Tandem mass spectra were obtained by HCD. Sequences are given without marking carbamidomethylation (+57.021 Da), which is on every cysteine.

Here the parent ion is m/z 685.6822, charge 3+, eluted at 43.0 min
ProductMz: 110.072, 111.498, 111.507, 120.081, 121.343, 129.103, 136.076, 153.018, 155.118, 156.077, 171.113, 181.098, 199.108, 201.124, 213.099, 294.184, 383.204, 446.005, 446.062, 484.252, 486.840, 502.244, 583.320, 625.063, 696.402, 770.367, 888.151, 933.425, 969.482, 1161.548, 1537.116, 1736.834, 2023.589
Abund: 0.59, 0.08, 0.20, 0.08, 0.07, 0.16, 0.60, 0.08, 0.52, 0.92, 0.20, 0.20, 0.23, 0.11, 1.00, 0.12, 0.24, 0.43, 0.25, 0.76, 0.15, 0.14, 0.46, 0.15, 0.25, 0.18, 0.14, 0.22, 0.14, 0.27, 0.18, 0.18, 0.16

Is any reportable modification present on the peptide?
The answer is no.

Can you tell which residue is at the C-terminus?
Histidine, written H.

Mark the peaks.
y1 +H (156.077), y2 +G (213.099), y4 +GL (383.204), y5 +T (484.252), y6 +V (583.320), y7 +I (696.402), b4 (502.244), b7 +PGN (770.367), b8 +Y (933.425), b10 +VE (1161.548), y18-H2O 2+ (969.482), int GL (171.113), int PT-H2O (181.098), int PT (199.108), int VT (201.124), imm(H) (110.072), imm(Y) (136.076)

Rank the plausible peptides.
VMDRPGNYVEPTIVTGLGH, 99%